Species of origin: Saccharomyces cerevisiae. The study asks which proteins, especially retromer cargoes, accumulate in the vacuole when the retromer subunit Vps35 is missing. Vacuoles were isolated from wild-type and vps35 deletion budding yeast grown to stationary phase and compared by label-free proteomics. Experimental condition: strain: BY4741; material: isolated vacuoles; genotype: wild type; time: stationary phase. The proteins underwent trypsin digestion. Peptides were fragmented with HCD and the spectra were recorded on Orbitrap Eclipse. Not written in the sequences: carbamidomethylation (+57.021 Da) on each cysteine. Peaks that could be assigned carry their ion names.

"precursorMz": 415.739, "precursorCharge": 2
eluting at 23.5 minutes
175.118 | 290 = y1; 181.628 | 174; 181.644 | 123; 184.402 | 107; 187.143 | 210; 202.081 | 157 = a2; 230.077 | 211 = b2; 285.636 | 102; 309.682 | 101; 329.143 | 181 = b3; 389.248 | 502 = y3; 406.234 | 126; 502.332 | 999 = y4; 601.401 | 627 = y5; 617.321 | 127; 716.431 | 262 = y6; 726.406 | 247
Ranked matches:
  NDVLTIR | 99%
Modifications: none | Monoisotopic mass: 829.4658 Da | Backbone bonds with an ion: 5 of 6 | From protein: Pyruvate kinase 1 (CDC19, P00549) | Location: 219-225 | Observed mass: 829.463 Da | Peptide ends: one end was not made by the enzyme